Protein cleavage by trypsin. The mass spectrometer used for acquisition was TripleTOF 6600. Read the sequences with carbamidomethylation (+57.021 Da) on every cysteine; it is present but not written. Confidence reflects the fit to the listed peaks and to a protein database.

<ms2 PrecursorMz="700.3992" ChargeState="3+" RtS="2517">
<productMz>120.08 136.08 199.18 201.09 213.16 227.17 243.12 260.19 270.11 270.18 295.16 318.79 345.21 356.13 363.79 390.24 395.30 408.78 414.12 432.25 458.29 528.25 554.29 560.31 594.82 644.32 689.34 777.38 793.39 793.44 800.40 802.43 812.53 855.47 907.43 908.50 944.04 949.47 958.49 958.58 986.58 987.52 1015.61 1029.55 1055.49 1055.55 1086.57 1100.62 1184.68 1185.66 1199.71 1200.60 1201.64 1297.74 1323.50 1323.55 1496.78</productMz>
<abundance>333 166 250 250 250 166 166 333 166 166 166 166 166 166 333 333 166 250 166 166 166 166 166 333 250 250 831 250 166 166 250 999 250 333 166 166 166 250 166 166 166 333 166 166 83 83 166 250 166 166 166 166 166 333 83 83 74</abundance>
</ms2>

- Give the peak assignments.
  260.19: y2 +IK, 432.25: y4 +GD, 560.31: y5 +Q, 689.34: y6 +E, 802.43: y7 +I, 1029.55: y9 +NL, 1086.57: y10 +G, 1200.60: y11 +N, 855.47: y16^2+, 227.17: b2 +LL, 390.24: b3 +Y, 812.53: b7, 1184.68: b11, 1297.74: b12 +L, 1496.78: y14-NH3, 199.18: a2, 136.08: immonium Y

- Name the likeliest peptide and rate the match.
  #1 LLYPVLLSNGNLIEQGDIK [secure]

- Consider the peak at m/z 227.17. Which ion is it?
  The identity of the m/z 227.17 peak is b2: the first 2 residues (LL), charge 1+.

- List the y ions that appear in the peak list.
  y2, y4, y5, y6, y7, y9, y10, y11 and y16.